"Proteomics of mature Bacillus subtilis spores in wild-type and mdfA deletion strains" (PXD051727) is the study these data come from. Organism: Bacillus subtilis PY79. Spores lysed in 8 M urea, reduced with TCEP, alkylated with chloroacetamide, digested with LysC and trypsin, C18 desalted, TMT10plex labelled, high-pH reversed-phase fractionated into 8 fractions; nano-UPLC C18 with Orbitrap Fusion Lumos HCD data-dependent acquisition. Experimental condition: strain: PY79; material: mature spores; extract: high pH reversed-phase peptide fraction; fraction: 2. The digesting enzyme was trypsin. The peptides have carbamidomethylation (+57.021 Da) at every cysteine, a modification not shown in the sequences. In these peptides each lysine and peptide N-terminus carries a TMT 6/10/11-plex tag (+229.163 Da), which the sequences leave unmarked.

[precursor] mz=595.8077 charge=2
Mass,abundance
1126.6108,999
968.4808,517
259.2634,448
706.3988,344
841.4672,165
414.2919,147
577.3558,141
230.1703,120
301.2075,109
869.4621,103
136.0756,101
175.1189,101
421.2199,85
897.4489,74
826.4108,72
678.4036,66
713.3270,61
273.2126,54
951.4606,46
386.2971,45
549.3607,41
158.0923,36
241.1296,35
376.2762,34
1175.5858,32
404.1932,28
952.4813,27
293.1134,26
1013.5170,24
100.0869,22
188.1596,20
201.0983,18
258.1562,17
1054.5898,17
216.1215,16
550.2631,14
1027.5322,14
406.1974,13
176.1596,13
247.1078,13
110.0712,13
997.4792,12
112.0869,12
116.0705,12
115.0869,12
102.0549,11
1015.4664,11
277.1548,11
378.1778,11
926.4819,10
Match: AIYEYM[Oxidation]R
Confidence: almost certain, 99%
Mods: oxidation on M6; Molecular formula: C51[13C]4H84N11[15N]O15S; Bond coverage: 6 of 6; Observed mass: 1189.601 Da; Residues the ladder does not order: none
Peaks accounted for:
m/z 175.12: y1
m/z 301.21: b1
m/z 414.29: b2
m/z 577.36: b3
m/z 706.40: b4
m/z 869.46: b5
m/z 158.09: y1-NH3
m/z 258.16: y2-CH4SO
m/z 421.22: y3-CH4SO
m/z 550.26: y4-CH4SO
m/z 713.33: y5-CH4SO
m/z 826.41: y6-CH4SO
m/z 273.21: a1
m/z 386.30: a2
m/z 549.36: a3
m/z 678.40: a4
m/z 841.47: a5
m/z 406.20: IYE internal
m/z 102.05: imm. E
m/z 112.09: imm. R-NH3
m/z 136.08: imm. Y
m/z 230.17: cleaved tag